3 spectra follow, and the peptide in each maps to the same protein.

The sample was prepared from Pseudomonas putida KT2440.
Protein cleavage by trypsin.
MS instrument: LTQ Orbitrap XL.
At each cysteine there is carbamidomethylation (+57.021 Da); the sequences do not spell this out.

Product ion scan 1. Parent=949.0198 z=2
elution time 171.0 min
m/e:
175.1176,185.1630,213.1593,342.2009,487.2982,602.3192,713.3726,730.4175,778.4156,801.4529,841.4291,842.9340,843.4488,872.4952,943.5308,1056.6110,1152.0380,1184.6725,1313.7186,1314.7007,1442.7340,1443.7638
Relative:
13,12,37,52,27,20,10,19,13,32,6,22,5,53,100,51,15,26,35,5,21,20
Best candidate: VLELEEQLAAAKDQALR, 0.99
Identified fragments:
175.1176 → y1
487.2982 → y4
602.3192 → y5
730.4175 → y6
801.4529 → y7
872.4952 → y8
943.5308 → y9
1056.6110 → y10
1184.6725 → y11
1313.7186 → y12
1442.7340 → y13
778.4156 → y14(2+)
842.9340 → y15(2+)
213.1593 → b2
342.2009 → b3
713.3726 → b6
841.4291 → b7
185.1630 → a2

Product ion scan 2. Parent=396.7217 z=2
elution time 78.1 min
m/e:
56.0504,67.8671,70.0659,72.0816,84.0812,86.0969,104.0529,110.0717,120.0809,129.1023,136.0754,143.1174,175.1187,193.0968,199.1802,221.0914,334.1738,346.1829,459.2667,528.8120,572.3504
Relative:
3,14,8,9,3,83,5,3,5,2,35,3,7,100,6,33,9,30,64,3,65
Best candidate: GYLLNGR, 0.90
Identified fragments:
175.1187 → y1
346.1829 → y3
459.2667 → y4
572.3504 → y5
221.0914 → b2
334.1738 → b3
193.0968 → a2
86.0969 → immonium L/I
136.0754 → immonium Y

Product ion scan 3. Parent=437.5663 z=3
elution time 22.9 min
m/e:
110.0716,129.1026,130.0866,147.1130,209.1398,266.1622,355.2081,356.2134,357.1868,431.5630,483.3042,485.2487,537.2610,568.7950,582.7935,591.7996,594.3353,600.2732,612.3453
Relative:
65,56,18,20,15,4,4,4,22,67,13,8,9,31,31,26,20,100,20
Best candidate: RAEQDVEKAHK, 0.99
Identified fragments:
147.1130 → y1
355.2081 → y3
483.3042 → y4
612.3453 → y5
356.2134 → y6(2+)
357.1868 → b3
485.2487 → b4
600.2732 → b5
582.7935 → b10(2+)
129.1026 → y1-H2O
130.0866 → y1-NH3
266.1622 → y2-H2O
594.3353 → y5-H2O
568.7950 → y10-H2O(2+)
431.5630 → p-H2O(3+)
110.0716 → immonium H

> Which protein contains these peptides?
Protein GrpE (grpE, Q88DU1).

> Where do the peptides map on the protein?
VLELEEQLAAAKDQALR (26-42), RAEQDVEKAHK (53-63), GYLLNGR (155-161).

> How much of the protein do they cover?
19% coverage, from 35 of 185 residues.